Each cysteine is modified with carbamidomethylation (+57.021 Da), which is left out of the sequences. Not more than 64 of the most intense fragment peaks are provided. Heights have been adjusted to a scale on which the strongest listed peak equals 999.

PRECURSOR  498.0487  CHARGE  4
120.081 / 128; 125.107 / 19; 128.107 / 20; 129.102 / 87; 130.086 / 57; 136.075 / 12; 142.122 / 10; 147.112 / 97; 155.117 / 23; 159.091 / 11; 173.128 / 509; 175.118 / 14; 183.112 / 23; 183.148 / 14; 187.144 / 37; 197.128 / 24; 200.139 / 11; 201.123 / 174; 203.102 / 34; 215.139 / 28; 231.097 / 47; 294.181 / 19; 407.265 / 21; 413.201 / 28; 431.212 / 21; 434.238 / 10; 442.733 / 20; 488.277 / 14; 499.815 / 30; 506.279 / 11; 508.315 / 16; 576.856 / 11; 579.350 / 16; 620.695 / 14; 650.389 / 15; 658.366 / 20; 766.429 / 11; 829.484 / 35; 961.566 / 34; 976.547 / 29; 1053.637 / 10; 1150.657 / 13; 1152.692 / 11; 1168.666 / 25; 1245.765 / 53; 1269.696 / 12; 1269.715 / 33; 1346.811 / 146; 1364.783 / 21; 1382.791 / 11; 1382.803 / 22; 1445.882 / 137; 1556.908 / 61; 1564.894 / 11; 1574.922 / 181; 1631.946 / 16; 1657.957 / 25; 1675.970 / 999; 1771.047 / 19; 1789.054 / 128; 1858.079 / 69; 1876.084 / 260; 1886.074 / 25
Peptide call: LSITEVTKRPLTAATLFK (almost certain, 99%)
Modifications: none
Chemical formula: C91H157N23O26
Theoretical neutral mass: 1988.1670 Da
Matched intensity: 87%
Bond coverage: 14 of 17
From protein: Unconventional myosin-Id (MYO1D, O94832)
Location: 552-569
Organism: Homo sapiens
Residues the ladder does not order: K8-R9, P10-T12
Peak labels:
Imm-F 120.08
y1-H2O 129.10
y1-NH3 130.09
y1 147.11
a2 173.13
b2-H2O 183.11
internal-IT-CO 187.14
internal-IT-H2O 197.13
b2 201.12
internal-TE-CO 203.10
internal-IT 215.14
internal-TE 231.10
y2 294.18
y3 407.27
internal-SITE 431.21
y4 508.32
y5 579.35
y6 650.39
y15-H2O++ 829.48
y9 961.57
y11 1245.77
y12 1346.81
y13 1445.88
y14-H2O 1556.91
b15-H2O 1564.89
y14 1574.92
y15-H2O 1657.96
y15 1675.97
y16-H2O 1771.05
y16 1789.05
y17-H2O 1858.08
y17 1876.08

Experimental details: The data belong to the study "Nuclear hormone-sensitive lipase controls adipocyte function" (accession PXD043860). The sample derives from Homo sapiens. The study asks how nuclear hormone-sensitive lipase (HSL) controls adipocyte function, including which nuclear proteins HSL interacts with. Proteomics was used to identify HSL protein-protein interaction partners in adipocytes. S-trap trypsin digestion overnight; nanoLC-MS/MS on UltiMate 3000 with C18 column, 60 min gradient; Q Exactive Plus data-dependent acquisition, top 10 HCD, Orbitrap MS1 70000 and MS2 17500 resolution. enzyme=trypsin. Charge deconvolution was applied to those fragments whose charge was readable.